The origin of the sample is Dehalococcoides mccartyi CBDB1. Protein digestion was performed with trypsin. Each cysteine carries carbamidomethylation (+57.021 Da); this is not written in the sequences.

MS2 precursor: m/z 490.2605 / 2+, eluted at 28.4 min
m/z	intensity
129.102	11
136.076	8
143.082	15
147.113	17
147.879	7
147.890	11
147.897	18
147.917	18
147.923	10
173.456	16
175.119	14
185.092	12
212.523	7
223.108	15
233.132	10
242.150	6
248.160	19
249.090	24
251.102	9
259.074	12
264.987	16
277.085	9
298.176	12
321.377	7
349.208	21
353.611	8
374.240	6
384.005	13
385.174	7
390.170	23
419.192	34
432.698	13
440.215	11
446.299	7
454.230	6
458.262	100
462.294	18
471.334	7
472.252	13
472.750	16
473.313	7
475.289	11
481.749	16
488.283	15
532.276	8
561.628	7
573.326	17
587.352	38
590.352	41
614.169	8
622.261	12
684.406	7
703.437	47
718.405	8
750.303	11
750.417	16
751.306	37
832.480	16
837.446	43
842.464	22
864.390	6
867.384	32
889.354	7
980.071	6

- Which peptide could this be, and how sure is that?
  1. M(ox)EIQITTK, firm, 99%

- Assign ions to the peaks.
  147.113 [y1]; 248.160 [y2]; 349.208 [y3]; 462.294 [y4]; 590.352 [y5]; 703.437 [y6]; 832.480 [y7]; 277.085 [b2]; 390.170 [b3]; 129.102 [y1-H2O]; 573.326 [y5-NH3]; 259.074 [b2-H2O]; 454.230 [b4-CH4SO]; 249.090 [a2]; 458.262 [precursor-CH4SO++]; 481.749 [precursor-NH3++]

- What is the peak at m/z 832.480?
  The peak at m/z 832.480 comes from y7, that is, the last 7 residues (EIQITTK), charge 1+.

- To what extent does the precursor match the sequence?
  Theory gives m/z 490.2601; the error is then +0.9 ppm.

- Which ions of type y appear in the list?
  y1, y2, y3, y4, y5, y6 and y7.

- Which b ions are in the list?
  b2 and b3.